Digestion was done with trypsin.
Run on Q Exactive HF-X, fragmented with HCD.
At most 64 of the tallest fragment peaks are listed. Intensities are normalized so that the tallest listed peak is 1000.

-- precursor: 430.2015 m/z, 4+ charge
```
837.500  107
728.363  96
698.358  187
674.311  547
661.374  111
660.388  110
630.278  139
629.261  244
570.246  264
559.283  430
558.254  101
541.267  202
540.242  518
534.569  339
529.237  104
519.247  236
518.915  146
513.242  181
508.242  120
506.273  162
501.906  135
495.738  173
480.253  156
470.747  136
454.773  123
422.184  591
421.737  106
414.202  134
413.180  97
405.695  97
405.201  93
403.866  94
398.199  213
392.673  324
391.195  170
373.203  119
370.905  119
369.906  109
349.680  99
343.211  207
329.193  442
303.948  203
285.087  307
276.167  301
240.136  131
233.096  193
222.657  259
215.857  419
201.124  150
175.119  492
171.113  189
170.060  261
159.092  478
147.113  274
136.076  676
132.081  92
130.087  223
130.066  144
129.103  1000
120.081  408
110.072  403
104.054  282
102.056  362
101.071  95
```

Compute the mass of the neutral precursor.
Taking the proton mass 1.00728 off the m/z and then multiplying by 4 gives 1716.777 Da.

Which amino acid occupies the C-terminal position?
Lysine [K].

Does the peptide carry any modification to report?
Modified: yes (oxidation on M11).

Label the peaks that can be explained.
y1 147.113 | y5 698.358 | y5^2 349.680 | y6^2 414.202 | y7^2 495.738 | y10^2 674.311 | y11^3 501.906 | y12^3 540.242 | y1-18 129.103 | y1-17 130.087 | y2-17^2 130.066 | y6-18^2 405.201 | y6-17^2 405.695 | a3 343.211 | imm E 102.056 | imm M 104.054 | imm F 120.081 | imm Y 136.076

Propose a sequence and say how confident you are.
* VDRNENYEKFM[Oxidation]EK - 0.99

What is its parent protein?
Fatty acid-binding protein, intestinal (Fabp2, P55050), residues 9 to 21.

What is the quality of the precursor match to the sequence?
The theoretical m/z is 430.2017, which gives an error of -0.5 ppm.

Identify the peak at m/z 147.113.
m/z 147.113 corresponds to y1, i.e. the last residue (K), charge 1+.